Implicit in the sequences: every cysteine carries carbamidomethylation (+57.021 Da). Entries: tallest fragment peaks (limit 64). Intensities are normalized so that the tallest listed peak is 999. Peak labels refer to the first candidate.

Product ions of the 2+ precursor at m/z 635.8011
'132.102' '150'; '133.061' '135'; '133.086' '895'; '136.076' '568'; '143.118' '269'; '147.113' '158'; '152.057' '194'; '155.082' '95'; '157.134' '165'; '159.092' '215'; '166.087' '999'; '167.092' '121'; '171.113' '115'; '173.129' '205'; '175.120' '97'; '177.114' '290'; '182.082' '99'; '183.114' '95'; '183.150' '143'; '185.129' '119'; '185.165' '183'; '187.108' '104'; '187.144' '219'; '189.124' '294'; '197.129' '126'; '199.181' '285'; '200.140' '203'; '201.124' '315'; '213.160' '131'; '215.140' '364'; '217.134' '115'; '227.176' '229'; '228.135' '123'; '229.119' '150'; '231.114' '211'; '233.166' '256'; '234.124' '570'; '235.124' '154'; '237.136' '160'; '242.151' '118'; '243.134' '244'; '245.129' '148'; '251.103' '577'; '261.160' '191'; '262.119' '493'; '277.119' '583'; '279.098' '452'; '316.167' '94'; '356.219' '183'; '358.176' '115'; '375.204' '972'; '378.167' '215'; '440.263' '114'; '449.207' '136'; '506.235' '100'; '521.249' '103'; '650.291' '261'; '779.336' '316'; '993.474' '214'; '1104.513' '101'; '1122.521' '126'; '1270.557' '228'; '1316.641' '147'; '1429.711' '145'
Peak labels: imm(Y) (136.076) | y2-H2O (171.113) | y2 (189.124) | y3-H2O (242.151) | a2 (251.103) | b2 (279.098) | b3 (378.167) | b4 (449.207)
Peptide: DYVAQFEASALG
Match confidence: 0.60
Measured neutral mass: 1269.588 Da

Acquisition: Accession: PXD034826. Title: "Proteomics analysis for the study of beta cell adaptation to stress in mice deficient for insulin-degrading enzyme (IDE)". Material from Mus musculus was analysed. The digestion used trypsin. The mass spectrometer used for acquisition was timsTOF. The peak lists were processed by MaxQuant, which moves fragments of known charge to their 1+ m/z.